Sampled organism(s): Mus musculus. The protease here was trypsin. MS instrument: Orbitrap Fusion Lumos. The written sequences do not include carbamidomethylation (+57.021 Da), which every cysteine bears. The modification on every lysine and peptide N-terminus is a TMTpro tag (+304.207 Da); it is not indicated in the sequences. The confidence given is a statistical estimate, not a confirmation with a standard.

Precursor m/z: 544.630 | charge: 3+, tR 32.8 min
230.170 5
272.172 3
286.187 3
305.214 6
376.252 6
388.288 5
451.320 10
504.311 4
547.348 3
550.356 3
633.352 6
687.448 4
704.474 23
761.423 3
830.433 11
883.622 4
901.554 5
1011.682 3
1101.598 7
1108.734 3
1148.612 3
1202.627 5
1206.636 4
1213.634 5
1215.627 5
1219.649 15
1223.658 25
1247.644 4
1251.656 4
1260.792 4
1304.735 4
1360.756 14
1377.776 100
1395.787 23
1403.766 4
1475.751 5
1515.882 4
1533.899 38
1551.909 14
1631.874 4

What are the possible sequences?
AQEQS[Phospho]PRK
Est. probability: 0.99
Runners-up: none

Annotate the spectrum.
cleaved tag 305.214; b1 376.252; y1 451.320; b2 504.311; b3 633.352; y3-NH3 687.448; y3 704.474; b5-H3PO4 830.433; y5-H3PO4 901.554; precursor 1631.874

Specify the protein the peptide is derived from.
Cytokine-like nuclear factor N-PAC (Glyr1, Q922P9), residues 162 to 169.

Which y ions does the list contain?
y1 and y3.

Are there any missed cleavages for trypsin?
1 (after R7).

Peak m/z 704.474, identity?
The ion observed at m/z 704.474 is y3. It represents the last 3 residues (PRK), charge 1+.